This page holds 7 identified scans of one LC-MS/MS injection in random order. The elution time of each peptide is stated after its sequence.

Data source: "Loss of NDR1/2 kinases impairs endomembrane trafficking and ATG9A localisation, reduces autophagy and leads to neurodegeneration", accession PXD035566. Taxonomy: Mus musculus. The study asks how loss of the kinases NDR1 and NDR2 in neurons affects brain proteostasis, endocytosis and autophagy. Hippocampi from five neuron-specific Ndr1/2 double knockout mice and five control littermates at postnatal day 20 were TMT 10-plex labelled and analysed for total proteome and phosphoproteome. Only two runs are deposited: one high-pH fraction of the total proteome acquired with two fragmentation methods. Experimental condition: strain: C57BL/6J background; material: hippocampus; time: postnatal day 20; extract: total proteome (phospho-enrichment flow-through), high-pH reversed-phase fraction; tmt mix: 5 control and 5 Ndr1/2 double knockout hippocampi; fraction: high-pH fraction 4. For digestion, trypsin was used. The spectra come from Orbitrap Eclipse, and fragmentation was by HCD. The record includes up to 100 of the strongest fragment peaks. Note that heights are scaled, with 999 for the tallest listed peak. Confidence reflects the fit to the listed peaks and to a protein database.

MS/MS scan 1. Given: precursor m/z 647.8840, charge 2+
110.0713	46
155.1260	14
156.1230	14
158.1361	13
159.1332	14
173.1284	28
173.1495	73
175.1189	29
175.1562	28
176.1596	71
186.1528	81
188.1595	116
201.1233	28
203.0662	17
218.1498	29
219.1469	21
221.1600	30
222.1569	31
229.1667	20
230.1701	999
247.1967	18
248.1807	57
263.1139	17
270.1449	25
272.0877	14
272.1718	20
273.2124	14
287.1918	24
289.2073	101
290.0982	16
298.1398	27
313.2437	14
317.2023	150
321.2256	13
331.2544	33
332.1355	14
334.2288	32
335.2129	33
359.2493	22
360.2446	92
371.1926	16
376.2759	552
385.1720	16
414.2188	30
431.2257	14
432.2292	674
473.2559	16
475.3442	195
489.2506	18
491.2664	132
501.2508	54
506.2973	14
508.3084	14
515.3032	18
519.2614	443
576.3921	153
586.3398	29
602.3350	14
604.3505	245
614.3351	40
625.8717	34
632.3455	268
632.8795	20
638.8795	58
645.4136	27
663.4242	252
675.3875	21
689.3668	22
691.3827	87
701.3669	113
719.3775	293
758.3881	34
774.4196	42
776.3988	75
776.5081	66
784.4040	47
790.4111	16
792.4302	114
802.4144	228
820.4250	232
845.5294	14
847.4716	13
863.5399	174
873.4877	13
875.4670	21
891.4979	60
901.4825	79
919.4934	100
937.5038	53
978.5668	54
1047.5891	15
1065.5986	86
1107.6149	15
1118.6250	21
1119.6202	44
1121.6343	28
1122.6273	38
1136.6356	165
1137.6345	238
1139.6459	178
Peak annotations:
- y1, 376.28
- y2, 475.34
- y3, 576.39
- y4, 663.42
- y5, 776.51
- y6, 863.54
- y7, 978.57
- b1, 317.20
- b2, 432.23
- b3, 519.26
- b4, 632.35
- b5, 719.38
- b6, 820.43
- b7, 919.49
- y1-NH3, 359.25
- y4-H2O, 645.41
- y6-H2O, 845.53
- b2-H2O, 414.22
- b3-H2O, 501.25
- b4-H2O, 614.34
- b5-H2O, 701.37
- b6-H2O, 802.41
- b7-H2O, 901.48
- a1, 289.21
- a3, 491.27
- a4, 604.35
- a5, 691.38
- a6, 792.43
- a7, 891.50
- precursor-H2O²⁺, 638.88
- int. SL-CO, 173.13
- int. SL, 201.12
- int. DS, 203.07
- cleaved tag, 230.17
Potential peptides:
1. [+229.1629]-SDSLSTVK[+229.1629] | 99%
Retention time: 49.9 min

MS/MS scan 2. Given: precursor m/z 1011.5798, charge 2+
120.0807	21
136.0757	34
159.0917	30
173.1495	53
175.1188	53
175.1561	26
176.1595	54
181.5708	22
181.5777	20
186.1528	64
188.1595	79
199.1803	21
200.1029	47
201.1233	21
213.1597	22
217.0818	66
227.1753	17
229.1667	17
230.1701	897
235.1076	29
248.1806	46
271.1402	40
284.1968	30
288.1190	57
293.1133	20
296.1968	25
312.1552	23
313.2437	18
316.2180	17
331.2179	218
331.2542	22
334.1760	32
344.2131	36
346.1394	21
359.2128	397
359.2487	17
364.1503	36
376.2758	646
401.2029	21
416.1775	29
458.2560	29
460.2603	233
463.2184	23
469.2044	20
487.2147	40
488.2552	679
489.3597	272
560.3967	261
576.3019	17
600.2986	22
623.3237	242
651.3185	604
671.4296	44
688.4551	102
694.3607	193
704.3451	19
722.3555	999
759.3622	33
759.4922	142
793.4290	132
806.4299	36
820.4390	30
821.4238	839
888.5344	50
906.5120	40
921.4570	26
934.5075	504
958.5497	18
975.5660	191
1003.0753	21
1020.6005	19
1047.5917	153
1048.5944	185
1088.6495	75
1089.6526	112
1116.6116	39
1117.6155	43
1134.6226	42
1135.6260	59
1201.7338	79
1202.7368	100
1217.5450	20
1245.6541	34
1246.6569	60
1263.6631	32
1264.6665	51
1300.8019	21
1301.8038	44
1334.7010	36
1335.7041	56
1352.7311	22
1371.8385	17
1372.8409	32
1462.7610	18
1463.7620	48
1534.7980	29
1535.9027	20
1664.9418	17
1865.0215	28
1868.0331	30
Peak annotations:
- y1, 376.28
- y2, 489.36
- y3, 560.40
- y4, 688.46
- y5, 759.49
- y6, 888.53
- y7, 975.57
- y8, 1088.65
- y9, 1201.73
- y10, 1300.80
- y11, 1371.84
- b1, 359.21
- b2, 488.26
- b3, 651.32
- b4, 722.36
- b5, 821.42
- b6, 934.51
- b7, 1047.59
- b8, 1134.62
- b9, 1263.66
- b10, 1334.70
- b11, 1462.76
- y1-NH3, 359.25
- y4-NH3, 671.43
- b4-H2O, 704.35
- b8-H2O, 1116.61
- b9-H2O, 1245.65
- a1, 331.22
- a2, 460.26
- a3, 623.32
- a4, 694.36
- a5, 793.43
- a6, 906.51
- int. LI-CO, 199.18
- int. AQ, 200.10
- int. IS, 201.12
- int. VL, 213.16
- int. SE, 217.08
- int. LI, 227.18
- int. YA, 235.11
- int. AQA, 271.14
- int. AVL, 284.20
- int. SEA, 288.12
- int. EY, 293.11
- int. YAV, 334.18
- int. EYA-H2O, 346.14
- int. EYA, 364.15
- int. ISEA, 401.20
- int. SEAQ, 416.18
- int. EYAV, 463.22
- immonium Y, 136.08
- cleaved tag, 230.17
- b7 isotope, 1048.59
- b8-H2O isotope, 1117.62
- b8 isotope, 1135.63
- y9 isotope, 1202.74
- b10 isotope, 1335.70
Potential peptides:
1. [+229.1629]-EEYAVLISEAQAIK[+229.1629] | 99%
Retention time: 134.1 min

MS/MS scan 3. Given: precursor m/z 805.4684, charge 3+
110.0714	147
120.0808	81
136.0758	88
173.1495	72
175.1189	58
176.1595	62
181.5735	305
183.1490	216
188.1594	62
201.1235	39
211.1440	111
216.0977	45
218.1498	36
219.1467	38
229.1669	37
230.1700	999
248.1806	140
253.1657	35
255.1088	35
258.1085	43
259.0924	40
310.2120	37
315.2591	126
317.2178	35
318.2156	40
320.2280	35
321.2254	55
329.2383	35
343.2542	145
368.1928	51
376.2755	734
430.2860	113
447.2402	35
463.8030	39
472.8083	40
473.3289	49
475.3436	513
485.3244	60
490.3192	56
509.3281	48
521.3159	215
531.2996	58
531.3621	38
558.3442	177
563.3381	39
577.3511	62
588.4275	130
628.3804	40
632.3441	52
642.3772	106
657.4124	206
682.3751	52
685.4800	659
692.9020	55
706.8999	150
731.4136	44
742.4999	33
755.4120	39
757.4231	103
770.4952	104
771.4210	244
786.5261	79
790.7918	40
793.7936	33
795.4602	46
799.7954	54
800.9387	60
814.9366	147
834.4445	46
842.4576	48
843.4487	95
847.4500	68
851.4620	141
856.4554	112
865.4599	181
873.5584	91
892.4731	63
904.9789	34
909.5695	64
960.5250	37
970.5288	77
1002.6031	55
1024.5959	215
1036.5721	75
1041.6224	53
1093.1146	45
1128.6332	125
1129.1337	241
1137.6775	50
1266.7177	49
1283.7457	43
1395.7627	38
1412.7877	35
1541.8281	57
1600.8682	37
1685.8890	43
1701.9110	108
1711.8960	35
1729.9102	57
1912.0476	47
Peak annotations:
- y1, 376.28
- y2, 475.34
- y3, 588.43
- y4, 685.48
- y5, 786.53
- y6, 873.56
- y7, 1002.60
- y16²⁺, 1036.57
- b1, 343.25
- b2, 430.29
- b3, 558.34
- b4, 657.41
- b5, 770.50
- b6²⁺, 463.80
- b7, 1041.62
- b7²⁺, 521.32
- b9, 1283.75
- b9²⁺, 642.38
- b10, 1412.79
- b10²⁺, 706.90
- b11, 1541.83
- b11²⁺, 771.42
- b12²⁺, 814.94
- b13, 1729.91
- b13²⁺, 865.46
- b15²⁺, 970.53
- b6-NH3, 909.57
- b7-NH3, 1024.60
- b8-NH3, 1137.68
- b9-NH3, 1266.72
- b10-NH3, 1395.76
- b13-H2O, 1711.90
- b13-H2O²⁺, 856.46
- b14-H2O²⁺, 904.98
- a1, 315.26
- a5, 742.50
- a13, 1701.91
- precursor-NH3³⁺, 799.80
- int. PI-CO, 183.15
- int. PI, 211.14
- int. SQ, 216.10
- int. EE, 259.09
- int. PIV, 310.21
- cleaved tag, 230.17
Potential peptides:
1. [+229.1629]-LSQVLRDLEEESTPIVK[+229.1629] | 99%
Retention time: 143.9 min

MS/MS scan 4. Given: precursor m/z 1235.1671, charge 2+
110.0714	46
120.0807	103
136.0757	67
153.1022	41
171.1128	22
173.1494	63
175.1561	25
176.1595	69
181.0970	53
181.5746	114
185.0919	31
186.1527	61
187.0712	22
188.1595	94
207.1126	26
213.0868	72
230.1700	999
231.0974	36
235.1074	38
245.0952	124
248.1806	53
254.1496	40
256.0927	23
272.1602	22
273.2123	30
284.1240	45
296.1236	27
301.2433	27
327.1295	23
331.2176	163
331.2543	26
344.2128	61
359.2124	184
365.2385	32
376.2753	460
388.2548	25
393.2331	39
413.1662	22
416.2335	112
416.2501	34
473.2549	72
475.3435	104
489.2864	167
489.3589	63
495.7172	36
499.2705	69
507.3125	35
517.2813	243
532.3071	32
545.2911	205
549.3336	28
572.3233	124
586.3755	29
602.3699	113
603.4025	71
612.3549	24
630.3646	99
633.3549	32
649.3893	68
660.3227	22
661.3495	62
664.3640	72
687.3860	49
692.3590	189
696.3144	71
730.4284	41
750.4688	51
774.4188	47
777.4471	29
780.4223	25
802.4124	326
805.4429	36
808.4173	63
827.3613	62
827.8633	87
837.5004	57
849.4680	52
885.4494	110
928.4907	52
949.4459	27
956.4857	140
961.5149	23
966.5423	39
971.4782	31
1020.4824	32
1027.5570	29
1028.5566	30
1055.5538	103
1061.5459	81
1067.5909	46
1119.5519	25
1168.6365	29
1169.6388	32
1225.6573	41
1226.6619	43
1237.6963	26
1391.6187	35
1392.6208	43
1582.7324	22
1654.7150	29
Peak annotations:
- y1, 376.28
- y2, 475.34
- y3, 603.40
- y4, 750.47
- y5, 837.50
- y6, 966.54
- y7, 1067.59
- y9, 1237.70
- y17²⁺, 1027.56
- b1, 359.21
- b2, 416.23
- b3, 517.28
- b4, 630.36
- b5, 687.39
- b6, 802.41
- b7, 949.45
- b8, 1020.48
- b9, 1119.55
- y3-NH3, 586.38
- b3-H2O, 499.27
- b4-H2O, 612.35
- b7-CH4SO, 885.45
- b8-CH4SO, 956.49
- b9-CH4SO, 1055.55
- b10-CH4SO, 1168.64
- b11-CH4SO, 1225.66
- a1, 331.22
- a3, 489.29
- a4, 602.37
- a6, 774.42
- precursor-NH3²⁺, 1226.66
- int. GTI-H2O, 254.15
- int. GTI, 272.16
- immonium F, 120.08
- cleaved tag, 230.17
- b10-CH4SO isotope, 1169.64
Potential peptides:
1. [+229.1629]-EGTIGDM[+15.9949]AVLGITESFQVK[+229.1629] | 99%
Retention time: 138.1 min

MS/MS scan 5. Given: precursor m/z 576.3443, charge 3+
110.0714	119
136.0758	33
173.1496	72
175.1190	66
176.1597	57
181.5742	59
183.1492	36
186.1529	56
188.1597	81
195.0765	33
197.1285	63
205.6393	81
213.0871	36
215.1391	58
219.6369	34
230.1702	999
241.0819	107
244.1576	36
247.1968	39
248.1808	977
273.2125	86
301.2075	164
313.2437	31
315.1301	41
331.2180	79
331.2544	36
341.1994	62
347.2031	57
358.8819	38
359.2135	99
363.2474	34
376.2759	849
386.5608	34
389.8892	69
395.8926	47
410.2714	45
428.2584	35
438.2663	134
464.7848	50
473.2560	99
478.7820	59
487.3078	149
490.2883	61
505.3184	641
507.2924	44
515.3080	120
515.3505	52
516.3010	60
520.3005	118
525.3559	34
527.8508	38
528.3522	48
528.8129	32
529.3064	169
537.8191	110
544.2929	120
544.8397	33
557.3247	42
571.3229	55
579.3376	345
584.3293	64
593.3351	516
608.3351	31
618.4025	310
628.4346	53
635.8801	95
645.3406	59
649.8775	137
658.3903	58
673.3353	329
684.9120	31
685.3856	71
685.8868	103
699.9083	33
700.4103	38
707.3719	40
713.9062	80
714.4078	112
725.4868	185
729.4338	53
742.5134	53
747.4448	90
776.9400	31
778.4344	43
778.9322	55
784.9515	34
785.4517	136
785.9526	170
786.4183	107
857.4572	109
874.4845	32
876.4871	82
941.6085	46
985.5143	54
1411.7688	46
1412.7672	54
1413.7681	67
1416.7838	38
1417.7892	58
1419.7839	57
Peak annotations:
- y1, 376.28
- y4, 742.51
- y6, 941.61
- y7²⁺, 527.85
- y10²⁺, 684.91
- b1, 359.21
- b2, 473.26
- b3, 544.29
- b4, 673.34
- b5, 786.42
- b6, 857.46
- b7, 985.51
- y2-NH3, 515.35
- y3-NH3, 628.43
- y4-NH3, 725.49
- y4-NH3²⁺, 363.25
- a1, 331.22
- a3, 516.30
- a4, 645.34
- int. NAE, 315.13
- cleaved tag, 230.17
- y7²⁺ isotope, 528.35
Potential peptides:
1. [+229.1629]-ENAELAQPLRK[+229.1629] | 99%
Retention time: 51.6 min

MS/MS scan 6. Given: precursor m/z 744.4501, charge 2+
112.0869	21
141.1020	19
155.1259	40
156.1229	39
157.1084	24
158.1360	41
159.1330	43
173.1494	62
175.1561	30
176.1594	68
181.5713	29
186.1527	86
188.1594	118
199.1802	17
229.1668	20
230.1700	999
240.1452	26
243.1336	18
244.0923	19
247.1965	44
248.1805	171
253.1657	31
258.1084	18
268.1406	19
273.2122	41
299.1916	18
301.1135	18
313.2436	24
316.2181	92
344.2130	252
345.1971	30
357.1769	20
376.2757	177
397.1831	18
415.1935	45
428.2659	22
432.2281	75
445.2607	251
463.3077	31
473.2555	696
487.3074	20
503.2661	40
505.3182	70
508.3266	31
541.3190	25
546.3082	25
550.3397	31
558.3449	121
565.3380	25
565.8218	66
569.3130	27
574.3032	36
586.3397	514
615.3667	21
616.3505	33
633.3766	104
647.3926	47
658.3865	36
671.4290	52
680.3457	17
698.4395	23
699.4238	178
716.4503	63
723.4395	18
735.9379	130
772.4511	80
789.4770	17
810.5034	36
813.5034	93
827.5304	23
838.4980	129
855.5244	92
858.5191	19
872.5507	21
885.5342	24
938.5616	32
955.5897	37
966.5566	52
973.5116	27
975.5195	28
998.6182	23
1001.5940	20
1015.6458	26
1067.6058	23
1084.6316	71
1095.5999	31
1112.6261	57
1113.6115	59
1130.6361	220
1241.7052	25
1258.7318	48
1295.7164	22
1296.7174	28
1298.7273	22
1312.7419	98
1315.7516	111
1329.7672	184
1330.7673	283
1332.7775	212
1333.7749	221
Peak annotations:
- y1, 376.28
- y2, 505.32
- y3, 633.38
- y4, 789.48
- y6, 1015.65
- y6²⁺, 508.33
- b1, 344.21
- b2, 473.26
- b3, 586.34
- b4, 699.42
- b5, 855.52
- b5²⁺, 428.27
- b7, 1112.63
- y2-H2O, 487.31
- y3-H2O, 615.37
- y3-NH3, 616.35
- y4-NH3, 772.45
- y5-NH3, 885.53
- y6-NH3, 998.62
- b3-NH3, 569.31
- b5-NH3, 838.50
- b6-NH3, 966.56
- b7-NH3, 1095.60
- a1, 316.22
- a2, 445.26
- a3, 558.34
- a4, 671.43
- a5, 827.53
- a7, 1084.63
- precursor-NH3²⁺, 735.94
- int. EL, 243.13
- int. QE, 258.11
- immonium R-NH3, 112.09
- cleaved tag, 230.17
Potential peptides:
1. [+229.1629]-NELIRQEK[+229.1629] | 99%
Retention time: 38.6 min

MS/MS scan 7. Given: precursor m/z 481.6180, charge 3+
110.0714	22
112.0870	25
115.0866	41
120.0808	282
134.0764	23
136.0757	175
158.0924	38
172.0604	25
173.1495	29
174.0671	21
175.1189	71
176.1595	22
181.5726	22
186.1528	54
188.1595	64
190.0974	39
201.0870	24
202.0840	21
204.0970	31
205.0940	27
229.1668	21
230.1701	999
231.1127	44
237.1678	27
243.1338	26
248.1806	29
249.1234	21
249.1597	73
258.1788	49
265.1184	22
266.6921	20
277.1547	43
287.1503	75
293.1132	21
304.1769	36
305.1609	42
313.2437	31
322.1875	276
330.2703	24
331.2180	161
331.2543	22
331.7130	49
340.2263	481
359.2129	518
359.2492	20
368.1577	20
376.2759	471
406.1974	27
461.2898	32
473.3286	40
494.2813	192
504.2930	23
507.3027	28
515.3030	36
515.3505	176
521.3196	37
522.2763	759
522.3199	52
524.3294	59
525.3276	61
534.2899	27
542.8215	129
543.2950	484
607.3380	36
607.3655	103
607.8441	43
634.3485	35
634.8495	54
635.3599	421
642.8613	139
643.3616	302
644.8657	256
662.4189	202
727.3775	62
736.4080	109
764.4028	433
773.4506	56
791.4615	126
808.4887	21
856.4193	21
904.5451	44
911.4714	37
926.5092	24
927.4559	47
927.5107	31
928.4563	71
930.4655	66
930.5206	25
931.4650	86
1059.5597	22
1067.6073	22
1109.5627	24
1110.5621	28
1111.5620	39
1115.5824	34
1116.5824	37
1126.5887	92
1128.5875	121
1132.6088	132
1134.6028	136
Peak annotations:
- y1, 376.28
- y2²⁺, 266.69
- y3²⁺, 340.23
- y4, 808.49
- y5²⁺, 461.29
- y6²⁺, 542.82
- b1, 359.21
- b2, 522.28
- b3, 635.36
- b4, 764.40
- b5, 911.47
- b6²⁺, 534.29
- y1-NH3, 359.25
- y2-NH3, 515.35
- y2-NH3²⁺, 258.18
- y3-NH3, 662.42
- y3-NH3²⁺, 331.71
- y4-NH3, 791.46
- y5-NH3, 904.55
- y6-NH3, 1067.61
- a1, 331.22
- a2, 494.28
- a3, 607.37
- a4, 736.41
- int. LE, 243.13
- int. YL-CO, 249.16
- int. YL, 277.15
- int. FR, 304.18
- int. YLE, 406.20
- immonium R-NH3, 112.09
- immonium F, 120.08
- immonium Y, 136.08
- cleaved tag, 230.17
Potential peptides:
1. [+229.1629]-EYLEFRK[+229.1629] | 99%
Retention time: 67.7 min